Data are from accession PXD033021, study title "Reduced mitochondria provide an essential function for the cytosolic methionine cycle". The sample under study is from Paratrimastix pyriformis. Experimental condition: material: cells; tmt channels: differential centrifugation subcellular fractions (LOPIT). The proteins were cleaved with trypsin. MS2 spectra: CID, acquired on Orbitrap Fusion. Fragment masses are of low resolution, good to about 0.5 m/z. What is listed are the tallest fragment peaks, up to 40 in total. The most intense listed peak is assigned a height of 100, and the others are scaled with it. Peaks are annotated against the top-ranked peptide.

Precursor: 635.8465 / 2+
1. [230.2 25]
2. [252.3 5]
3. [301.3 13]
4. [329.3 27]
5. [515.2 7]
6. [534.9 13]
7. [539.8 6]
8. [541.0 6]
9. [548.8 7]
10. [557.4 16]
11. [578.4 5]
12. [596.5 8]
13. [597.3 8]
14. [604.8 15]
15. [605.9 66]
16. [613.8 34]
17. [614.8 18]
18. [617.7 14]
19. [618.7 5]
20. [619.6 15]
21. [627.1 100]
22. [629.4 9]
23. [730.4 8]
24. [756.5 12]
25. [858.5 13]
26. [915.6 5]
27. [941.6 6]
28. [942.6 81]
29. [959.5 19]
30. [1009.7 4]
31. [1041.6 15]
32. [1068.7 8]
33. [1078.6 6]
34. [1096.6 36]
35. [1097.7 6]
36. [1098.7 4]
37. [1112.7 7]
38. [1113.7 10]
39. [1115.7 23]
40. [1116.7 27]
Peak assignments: 627.1 precursor-H2O++; 942.6 y7+; 1096.6 b7+; 329.3 b1+; 959.5 b6+; 301.3 a1+; 858.5 b5+; 756.5 y6+; 629.4 b3+; 730.4 b4+; 548.8 b7++; 515.2 b2+; 1097.7 b7+ iso1; 941.6 b6-H2O+; 1078.6 b7-H2O+
Match: (tmt)-VWNTQTHR
Reliability: almost certain
Other candidates: none found
Elemental formula: C53[13C]4H88N17[15N]O15
Error: +0.3 ppm
Matched intensity: 49%
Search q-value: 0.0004
From protein: U3 small nucleolar RNA-associated protein 12 (PAPYR_6107, A0ABQ8UIC0)
Organism: Paratrimastix pyriformis